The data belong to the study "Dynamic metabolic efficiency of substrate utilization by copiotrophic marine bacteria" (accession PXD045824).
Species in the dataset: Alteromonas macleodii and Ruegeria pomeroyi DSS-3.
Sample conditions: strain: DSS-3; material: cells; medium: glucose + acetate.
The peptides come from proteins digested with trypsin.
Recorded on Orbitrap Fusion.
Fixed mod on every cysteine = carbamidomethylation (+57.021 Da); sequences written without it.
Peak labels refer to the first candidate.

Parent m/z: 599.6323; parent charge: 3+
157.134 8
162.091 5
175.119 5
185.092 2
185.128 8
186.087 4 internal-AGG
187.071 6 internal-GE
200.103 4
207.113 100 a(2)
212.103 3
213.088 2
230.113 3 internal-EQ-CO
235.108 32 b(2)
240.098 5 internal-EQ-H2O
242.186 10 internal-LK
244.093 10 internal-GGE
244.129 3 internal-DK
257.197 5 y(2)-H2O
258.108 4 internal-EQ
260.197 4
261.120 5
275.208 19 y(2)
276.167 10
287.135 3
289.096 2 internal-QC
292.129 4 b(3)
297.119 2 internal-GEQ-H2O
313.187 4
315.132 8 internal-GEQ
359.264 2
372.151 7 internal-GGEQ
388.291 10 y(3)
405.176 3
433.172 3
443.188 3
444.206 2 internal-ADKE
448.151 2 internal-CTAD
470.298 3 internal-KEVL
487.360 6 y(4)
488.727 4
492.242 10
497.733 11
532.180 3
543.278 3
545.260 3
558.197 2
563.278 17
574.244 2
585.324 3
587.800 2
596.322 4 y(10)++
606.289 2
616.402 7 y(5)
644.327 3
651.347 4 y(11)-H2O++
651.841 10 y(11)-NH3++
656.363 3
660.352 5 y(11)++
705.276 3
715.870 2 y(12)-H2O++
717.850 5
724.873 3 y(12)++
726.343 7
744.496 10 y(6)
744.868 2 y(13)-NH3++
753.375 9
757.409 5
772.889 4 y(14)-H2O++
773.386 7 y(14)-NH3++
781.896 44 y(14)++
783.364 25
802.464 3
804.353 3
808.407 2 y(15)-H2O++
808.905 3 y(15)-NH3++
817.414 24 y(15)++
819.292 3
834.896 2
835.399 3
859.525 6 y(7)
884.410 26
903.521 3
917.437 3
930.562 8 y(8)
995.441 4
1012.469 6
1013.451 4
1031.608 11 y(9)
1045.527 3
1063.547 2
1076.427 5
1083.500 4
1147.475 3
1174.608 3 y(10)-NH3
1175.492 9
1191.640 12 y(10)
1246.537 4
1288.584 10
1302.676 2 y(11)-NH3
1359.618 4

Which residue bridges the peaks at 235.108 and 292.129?
Subtraction gives 57.021, which matches the residue mass of glycine (G) (57.021).

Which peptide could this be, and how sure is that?
YAGGEQCTADKEVLKK
Match probability: 0.99
Looks chimeric with: LAQTGYASETR (2+, m/z 598.80): 175.119 y(1), 185.128 b(2), 276.167 y(2), 313.187 b(3), 492.242 y(4), 563.278 y(5), 726.343 y(6), 783.364 y(7), 884.410 y(8), 1012.469 y(9), 1083.500 y(10)